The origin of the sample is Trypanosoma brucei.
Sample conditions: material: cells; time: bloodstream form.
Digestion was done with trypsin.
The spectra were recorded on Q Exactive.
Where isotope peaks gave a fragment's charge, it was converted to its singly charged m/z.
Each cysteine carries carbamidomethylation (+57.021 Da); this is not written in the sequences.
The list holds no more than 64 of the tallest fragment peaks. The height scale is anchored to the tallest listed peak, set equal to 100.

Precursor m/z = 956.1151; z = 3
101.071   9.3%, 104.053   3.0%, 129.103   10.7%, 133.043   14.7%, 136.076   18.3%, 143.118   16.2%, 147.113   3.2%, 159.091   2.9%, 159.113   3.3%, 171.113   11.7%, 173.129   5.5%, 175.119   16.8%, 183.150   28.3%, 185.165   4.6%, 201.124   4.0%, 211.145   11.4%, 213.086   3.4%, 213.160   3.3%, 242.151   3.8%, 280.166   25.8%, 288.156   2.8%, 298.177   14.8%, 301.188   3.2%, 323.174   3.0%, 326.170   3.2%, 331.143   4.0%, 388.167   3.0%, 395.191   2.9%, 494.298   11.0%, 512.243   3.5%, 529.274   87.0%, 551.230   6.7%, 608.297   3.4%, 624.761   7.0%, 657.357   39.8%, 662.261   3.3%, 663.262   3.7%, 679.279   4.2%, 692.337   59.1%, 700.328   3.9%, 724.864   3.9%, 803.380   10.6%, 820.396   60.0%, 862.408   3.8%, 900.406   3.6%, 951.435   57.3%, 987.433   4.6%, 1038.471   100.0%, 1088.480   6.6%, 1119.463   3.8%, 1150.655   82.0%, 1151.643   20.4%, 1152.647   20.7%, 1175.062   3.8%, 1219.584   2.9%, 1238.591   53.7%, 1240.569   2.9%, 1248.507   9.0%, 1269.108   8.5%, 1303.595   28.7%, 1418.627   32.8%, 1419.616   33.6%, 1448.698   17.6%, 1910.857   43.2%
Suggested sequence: GICTSAEERDALDPISLSMQYPGAER
How sure: 90%
Also possible: n/a
Mods: only the fixed ones
Mass error: -1.3 ppm
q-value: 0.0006
Source protein: Protein kinase, putative (Tb10.61.1900, Q388C7)
Residues: 195-220
Protein's organism: Trypanosoma brucei
Order not fixed by the main ion series: G1-I2, T4-D10, A11-L12, P14-I15, S16-L17, P22-E25
Peak annotations:
  101.071 imm. Q
  104.053 imm. M
  133.043 imm. C(cam)
  136.076 imm. Y
  143.118 a2
  171.113 b2
  173.129 internal IS-28
  175.119 y1
  183.150 internal PI-28
  201.124 internal IS
  211.145 internal PI
  213.086 internal DP
  280.166 internal PIS-18
  288.156 internal SLS
  298.177 internal PIS
  326.170 internal LDP
  331.143 b3
  512.243 y5-17
  529.274 y5
  551.230 b10-18^2
  692.337 y6
  724.864 y13^2
  820.396 y7
  951.435 y8
  987.433 b9-17
  1038.471 y9
  1119.463 b10
  1238.591 y11
  1303.595 b12
  1418.627 b13